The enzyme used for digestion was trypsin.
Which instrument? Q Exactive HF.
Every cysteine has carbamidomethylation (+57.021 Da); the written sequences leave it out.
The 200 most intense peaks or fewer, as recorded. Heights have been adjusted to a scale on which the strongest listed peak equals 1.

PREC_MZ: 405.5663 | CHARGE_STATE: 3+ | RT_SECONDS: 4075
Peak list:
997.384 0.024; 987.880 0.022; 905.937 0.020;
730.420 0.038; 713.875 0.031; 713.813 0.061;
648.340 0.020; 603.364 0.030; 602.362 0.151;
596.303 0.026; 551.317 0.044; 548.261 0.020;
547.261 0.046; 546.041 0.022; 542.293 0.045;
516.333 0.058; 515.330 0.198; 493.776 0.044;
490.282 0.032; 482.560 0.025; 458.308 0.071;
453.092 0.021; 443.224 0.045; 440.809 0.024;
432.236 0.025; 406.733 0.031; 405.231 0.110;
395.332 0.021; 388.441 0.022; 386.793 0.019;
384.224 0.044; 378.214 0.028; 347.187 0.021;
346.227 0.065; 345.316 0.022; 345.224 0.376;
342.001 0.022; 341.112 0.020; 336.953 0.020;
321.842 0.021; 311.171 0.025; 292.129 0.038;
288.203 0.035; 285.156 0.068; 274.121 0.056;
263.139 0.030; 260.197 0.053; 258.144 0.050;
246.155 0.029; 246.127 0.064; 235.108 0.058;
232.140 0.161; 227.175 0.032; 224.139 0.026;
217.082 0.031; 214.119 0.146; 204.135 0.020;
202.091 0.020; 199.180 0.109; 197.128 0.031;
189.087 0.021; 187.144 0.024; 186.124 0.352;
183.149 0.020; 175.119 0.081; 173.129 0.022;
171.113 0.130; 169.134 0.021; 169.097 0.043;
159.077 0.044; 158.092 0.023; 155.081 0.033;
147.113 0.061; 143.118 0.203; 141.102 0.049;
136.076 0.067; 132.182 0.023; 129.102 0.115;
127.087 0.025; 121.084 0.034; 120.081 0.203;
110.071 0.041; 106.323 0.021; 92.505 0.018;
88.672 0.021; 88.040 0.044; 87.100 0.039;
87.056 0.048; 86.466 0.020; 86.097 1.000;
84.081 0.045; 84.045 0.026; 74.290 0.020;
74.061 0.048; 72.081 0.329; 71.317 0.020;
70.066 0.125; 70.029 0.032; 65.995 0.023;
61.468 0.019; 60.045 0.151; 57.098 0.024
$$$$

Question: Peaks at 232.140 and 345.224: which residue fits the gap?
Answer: Measured gap 113.084 versus residue mass 113.084: a match to leucine or isoleucine (L/I).

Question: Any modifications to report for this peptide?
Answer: No reportable modification.

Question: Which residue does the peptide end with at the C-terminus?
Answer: Arginine [R].

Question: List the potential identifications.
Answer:
- NVAVTGASGLLGR 0.99

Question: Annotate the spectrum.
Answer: 175.119 = y1; 232.140 = y2; 345.224 = y3; 458.308 = y4; 515.330 = y5; 602.362 = y6; 730.420 = y8; 214.119 = b2; 285.156 = b3; 384.224 = b4; 542.293 = b6; 158.092 = y1-NH3; 596.303 = b7-NH3; 87.056 = a1; 186.124 = a2; 143.118 = int(VA-CO); 159.077 = int(TG); 171.113 = int(VA); 199.180 = int(LL-CO); 227.175 = int(LL); 258.144 = int(VTG); 60.045 = imm S; 72.081 = imm V; 74.061 = imm T; 86.097 = imm L/I; 87.100 = imm L/I iso1; 346.227 = y3 iso1; 516.333 = y5 iso1; 603.364 = y6 iso1

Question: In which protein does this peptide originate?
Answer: dTDP-4-dehydrorhamnose reductase (CNAG_03725, J9VII7), residues 5 to 17.